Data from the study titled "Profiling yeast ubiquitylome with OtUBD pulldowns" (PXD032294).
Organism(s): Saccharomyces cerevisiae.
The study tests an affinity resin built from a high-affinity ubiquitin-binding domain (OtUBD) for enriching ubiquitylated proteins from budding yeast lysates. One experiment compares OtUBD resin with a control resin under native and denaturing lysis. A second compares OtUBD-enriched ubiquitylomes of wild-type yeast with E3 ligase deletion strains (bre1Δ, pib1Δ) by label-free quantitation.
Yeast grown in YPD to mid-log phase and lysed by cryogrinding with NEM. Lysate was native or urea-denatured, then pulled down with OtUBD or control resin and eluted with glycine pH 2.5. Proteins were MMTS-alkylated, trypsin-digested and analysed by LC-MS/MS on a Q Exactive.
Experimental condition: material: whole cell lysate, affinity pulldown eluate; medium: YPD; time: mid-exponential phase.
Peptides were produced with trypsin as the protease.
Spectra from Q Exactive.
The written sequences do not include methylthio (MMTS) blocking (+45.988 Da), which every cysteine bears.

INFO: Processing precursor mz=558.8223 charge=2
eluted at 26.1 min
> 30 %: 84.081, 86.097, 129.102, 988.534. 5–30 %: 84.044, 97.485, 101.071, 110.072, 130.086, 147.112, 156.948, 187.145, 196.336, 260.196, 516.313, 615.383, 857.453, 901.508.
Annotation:
147.112: y1 +K
260.196: y2 +I
516.313: y4 +QQ
615.383: y5 +V
901.508: y8 +GTQ
988.534: y9 +S
857.453: b8
129.102: y1-H2O
130.086: y1-NH3
84.044: Imm-Q-NH3
84.081: Imm-K-NH3
86.097: Imm-L/I
101.071: Imm-Q
ID: KSGTQVQQIK [99%]
PTMs: none
Molecular formula: C47H85N15O16
Share of listed intensity explained: 91%
Cleavages seen: 6 of 9
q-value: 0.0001
Source protein: Pumilio homology domain family member 6 (PUF6, Q04373)
Location: 119-128
Observed mass: 1115.630 Da
Stretches of unproven order: G3-Q5